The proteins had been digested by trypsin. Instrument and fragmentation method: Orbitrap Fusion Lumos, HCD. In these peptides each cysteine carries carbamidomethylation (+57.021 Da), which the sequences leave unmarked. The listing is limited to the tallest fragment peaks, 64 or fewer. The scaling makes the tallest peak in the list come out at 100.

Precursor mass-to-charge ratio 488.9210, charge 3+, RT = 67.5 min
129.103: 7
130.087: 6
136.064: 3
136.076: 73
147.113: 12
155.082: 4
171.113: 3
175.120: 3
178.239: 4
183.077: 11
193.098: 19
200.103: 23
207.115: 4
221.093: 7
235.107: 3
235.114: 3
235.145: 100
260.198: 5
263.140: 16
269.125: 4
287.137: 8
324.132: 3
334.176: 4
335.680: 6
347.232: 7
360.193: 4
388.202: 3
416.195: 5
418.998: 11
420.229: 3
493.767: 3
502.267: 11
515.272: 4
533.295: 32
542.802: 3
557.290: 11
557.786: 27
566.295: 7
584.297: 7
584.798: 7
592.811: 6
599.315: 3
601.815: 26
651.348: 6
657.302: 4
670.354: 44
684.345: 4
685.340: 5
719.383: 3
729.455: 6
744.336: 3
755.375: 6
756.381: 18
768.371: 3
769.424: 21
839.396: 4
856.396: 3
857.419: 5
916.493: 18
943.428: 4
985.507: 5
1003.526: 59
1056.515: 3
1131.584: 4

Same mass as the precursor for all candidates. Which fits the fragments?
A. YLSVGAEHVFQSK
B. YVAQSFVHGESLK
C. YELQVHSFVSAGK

YVAQSFVHGESLK, labeled B. Matched fragment ions of the b and y series: 3 for A, 16 for B and 3 for C.

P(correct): 0.99
Ions assigned:
  235.145 a2+
  136.076 imm Y
  1003.526 y9+
  670.354 y6+
  533.295 y5+
  557.786 y10-NH3++
  601.815 y11++
  200.103 int(AQ)
  769.424 y7+
  916.493 y8+
  263.140 b2+
  147.113 y1+
  502.267 y9++
  557.290 y10-H2O++
  287.137 int(AQS)
  347.232 y3+
  129.103 y1-H2O+
  566.295 y10++
  592.811 y11-H2O++
  130.087 y1-NH3+
  651.348 y12++
  335.680 y6++
  260.198 y2+
  985.507 y9-H2O+
  269.125 int(AQS-H2O)
  207.115 int(SF-CO)
  334.176 b3+
  1131.584 y10+
  235.107 int(SF)
  171.113 int(VA)
  324.132 int(HGE)